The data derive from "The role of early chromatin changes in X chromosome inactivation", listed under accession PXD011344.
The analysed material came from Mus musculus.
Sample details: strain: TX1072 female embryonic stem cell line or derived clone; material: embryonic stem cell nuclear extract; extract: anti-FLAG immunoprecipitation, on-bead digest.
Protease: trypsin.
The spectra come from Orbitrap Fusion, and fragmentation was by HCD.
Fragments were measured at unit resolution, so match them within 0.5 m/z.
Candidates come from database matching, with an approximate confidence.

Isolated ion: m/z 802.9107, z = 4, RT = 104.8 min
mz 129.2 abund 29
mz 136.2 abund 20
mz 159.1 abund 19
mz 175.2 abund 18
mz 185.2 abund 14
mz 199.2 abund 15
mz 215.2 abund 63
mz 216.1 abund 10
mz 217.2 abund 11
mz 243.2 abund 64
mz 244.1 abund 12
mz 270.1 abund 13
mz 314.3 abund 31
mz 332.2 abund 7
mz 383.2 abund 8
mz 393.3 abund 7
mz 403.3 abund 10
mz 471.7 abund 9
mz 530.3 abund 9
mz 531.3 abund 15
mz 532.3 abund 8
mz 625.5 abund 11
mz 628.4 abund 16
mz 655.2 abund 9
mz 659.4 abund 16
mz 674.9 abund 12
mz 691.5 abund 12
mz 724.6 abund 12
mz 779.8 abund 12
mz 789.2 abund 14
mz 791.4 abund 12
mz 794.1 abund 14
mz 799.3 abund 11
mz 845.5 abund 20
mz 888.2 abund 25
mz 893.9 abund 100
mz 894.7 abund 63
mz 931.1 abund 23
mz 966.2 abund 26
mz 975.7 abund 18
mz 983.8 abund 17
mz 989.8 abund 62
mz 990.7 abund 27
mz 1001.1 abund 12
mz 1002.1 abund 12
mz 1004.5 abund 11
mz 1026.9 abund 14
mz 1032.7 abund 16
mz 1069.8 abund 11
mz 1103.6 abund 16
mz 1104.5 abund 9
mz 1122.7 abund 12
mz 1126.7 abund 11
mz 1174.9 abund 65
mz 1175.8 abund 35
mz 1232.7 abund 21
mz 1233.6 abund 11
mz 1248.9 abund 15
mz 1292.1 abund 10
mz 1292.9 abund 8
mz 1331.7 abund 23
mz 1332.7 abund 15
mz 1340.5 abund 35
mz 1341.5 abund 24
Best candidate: IEASEPSFPLHESILKVVEEEWQQIDR
Est. probability: 0.99
Mods: none; Formula: C144H222N36O47; Theoretical neutral mass: 3207.6088 Da; Mass error: +1.5 ppm; Bond coverage: 16 of 26; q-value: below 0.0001; From protein: Lamina-associated polypeptide 2, isoforms alpha/zeta (Tmpo, Q61033); Neutral mass: 3207.614 Da
Peak annotations: 175.2 y1; 403.3 y3; 531.3 y4; 659.4 y5; 845.5 y6; 1103.6 y8; 1232.7 y9; 1331.7 y10; 1001.1 y16++; 1069.8 y17++; 1174.9 y19++; 1292.1 y21++; 1340.5 y22++; 966.2 y24+++; 1032.7 y26+++; 243.2 b2; 314.3 b3; 530.3 b5; 383.2 b4-H2O; 215.2 a2; 893.9 y22+++ or b23+++; 159.1 W immonium; 1104.5 y8 M+1; 1233.6 y9 M+1; 1332.7 y10 M+1